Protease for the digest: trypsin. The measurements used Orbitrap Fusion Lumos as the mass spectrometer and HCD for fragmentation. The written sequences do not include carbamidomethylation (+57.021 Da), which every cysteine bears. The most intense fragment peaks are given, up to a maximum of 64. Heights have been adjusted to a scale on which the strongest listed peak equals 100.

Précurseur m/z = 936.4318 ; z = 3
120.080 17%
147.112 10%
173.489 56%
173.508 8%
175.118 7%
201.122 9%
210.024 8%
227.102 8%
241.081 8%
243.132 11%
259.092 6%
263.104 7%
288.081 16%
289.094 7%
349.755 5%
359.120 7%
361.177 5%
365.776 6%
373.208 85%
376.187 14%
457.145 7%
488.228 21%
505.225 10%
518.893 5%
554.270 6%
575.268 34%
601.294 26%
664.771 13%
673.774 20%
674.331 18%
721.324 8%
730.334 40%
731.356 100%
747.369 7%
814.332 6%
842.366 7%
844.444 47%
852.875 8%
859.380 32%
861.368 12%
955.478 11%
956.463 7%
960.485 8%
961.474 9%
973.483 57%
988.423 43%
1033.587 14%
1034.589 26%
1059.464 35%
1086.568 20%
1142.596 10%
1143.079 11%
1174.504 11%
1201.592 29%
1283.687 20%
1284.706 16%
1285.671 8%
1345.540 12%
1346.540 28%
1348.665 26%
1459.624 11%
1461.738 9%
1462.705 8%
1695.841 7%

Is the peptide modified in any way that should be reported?
Yes, record deamidation on N10.

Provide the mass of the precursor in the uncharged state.
It is 2806.274 Da, since (m/z − 1.00728) × 3 gives that value.

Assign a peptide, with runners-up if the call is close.
SRDEIEEEAN(deam)GDIFDIEIGVSDPEK - 0.98

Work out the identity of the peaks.
ion	m/z
y(7)	731.36
y(3)	373.21
y(9)	973.48
y(8)	844.44
b(8)	988.42
b(6)	730.33
b(9)	1059.46
y(5)	575.27
b(7)	859.38
y(11)	1201.59
b(12)	1346.54
y(12)	1348.67
b(5)	601.29
y(4)	488.23
y(10)	1086.57
b(12)^2	673.77
y(6)	674.33
imm(F)	120.08
internal N(deam)GD	288.08
internal DIF	376.19
b(12)-H2O^2	664.77
b(15)^2	861.37
internal EI	243.13
y(9)-H2O	955.48
b(13)	1459.62
b(10)	1174.50
y(1)	147.11
y(13)	1461.74
internal EE-H2O	241.08
internal PE	227.10
internal AN(deam)GD	359.12
internal FD	263.10
y(9)-NH3	956.46
b(7)-NH3	842.37
internal EE	259.09

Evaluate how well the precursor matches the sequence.
Computed m/z 936.4296, giving +2.4 ppm error.